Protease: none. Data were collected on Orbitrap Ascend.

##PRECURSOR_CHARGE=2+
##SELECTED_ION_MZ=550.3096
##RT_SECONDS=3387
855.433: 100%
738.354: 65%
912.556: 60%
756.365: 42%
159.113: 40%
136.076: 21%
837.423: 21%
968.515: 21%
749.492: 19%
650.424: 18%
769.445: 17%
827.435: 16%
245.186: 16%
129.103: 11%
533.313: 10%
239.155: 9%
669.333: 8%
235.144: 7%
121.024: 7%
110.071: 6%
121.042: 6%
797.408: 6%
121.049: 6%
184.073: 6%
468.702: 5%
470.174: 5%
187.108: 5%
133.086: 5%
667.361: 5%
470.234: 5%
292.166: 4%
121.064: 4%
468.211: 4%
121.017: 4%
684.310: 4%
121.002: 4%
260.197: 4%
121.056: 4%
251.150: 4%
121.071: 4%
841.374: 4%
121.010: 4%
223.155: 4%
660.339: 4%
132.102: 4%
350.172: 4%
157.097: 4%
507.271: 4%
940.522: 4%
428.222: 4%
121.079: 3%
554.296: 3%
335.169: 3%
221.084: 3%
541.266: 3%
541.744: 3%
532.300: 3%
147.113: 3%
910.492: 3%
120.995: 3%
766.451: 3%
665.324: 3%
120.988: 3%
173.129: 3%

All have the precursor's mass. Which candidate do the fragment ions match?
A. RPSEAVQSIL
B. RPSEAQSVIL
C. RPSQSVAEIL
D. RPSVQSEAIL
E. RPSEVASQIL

B = RPSEAQSVIL.

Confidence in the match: 99%
Labelled peaks: y1 = 132.102 | SV-CO internal = 159.113 | SV internal = 187.108 | y2 = 245.186 | b6^2 = 335.169 | b8^2 = 428.222 | b4 = 470.234 | b6 = 669.333 | b7-H2O = 738.354 | b7 = 756.365 | a8 = 827.435 | b8-H2O = 837.423 | b8 = 855.433 | a9 = 940.522 | b9 = 968.515